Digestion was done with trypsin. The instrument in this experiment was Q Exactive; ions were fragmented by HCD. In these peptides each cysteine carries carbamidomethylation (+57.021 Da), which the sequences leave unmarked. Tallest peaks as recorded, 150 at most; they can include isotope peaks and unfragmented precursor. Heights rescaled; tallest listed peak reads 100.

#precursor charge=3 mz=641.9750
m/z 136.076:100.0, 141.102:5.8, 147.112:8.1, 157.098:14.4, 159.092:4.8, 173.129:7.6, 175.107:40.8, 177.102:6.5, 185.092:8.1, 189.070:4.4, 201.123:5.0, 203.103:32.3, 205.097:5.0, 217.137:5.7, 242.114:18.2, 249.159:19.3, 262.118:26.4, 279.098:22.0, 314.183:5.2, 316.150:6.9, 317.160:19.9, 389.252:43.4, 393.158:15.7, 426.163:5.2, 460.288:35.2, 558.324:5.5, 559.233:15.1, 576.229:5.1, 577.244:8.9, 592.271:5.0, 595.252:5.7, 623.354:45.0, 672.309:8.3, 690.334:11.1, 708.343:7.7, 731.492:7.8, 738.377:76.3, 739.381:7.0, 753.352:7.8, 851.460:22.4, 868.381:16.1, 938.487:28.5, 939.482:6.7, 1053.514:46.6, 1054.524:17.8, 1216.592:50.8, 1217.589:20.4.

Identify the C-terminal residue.
Lysine, written K.

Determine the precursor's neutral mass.
Subtract 1.00728 from the m/z and multiply the result by 3: 1922.903 Da.

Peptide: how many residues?
Residues: 16.

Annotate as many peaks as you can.
y1 (147.112), y2 (389.252), y3 (460.288), y4 (623.354), y5 (738.377), y6 (851.460), y7 (938.487), y8 (1053.514), y9 (1216.592), b2 (203.103), b6 (595.252), b7 (708.343), b2-H2O (185.092), b3-H2O (242.114), b6-H2O (577.244), b7-H2O (690.334), a2 (175.107), internal SL-CO (173.129), internal GF-CO (177.102), internal GM (189.070), internal SL (201.123), internal GF (205.097), internal GFG (262.118), internal YD (279.098), internal AK[GG] (314.183), internal DSL (316.150), internal GFGM (393.158), internal DYAK[GG] (592.271), imm(Y) (136.076), y5 isotope (739.381), y7 isotope (939.482), y8 isotope (1054.524), y9 isotope (1217.589)

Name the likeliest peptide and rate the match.
TTGFGMIYDSLDYAK[GG]K (very strong, 99%)

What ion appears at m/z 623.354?
m/z 623.354 is labelled y4, which refers to the last 4 residues (YAKK), charge 1+.

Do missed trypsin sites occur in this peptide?
No missed cleavages.

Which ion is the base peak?
You are looking at imm(Y) at m/z 136.076, which corresponds to the immonium ion of tyrosine.

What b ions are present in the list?
b2, b6 and b7.